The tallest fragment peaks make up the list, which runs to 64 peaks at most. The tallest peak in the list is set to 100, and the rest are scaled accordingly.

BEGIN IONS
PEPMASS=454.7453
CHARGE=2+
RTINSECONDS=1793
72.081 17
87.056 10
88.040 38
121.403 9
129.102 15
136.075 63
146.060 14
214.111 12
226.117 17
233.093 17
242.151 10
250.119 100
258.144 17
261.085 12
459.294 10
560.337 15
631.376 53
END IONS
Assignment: NYATALQK - 0.90
Mods: none | Monoisotopic mass: 907.4763 Da | Error: -0.3 ppm | Share of listed intensity explained: 71% | Bonds covered: 3 of 7 | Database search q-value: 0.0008 | From protein: Carbamoyl phosphate synthase large chain (carB, A0AAJ5VEA5) | Order not shown by the fragments: N1-Y2, A5-K8
Labelled peaks: a1 87.056, y1-H2O 129.102, Y immonium 136.075, int(LQ) 242.151, a2 250.119, y2-NH3 258.144, b2-NH3 261.085, y4 459.294, y5 560.337, y6 631.376

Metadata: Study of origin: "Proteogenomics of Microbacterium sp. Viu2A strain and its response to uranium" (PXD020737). The sample material stems from Microbacterium sp. Conditions of this sample: strain: Viu2A. The proteins underwent trypsin digestion. Instrument | Q Exactive HF.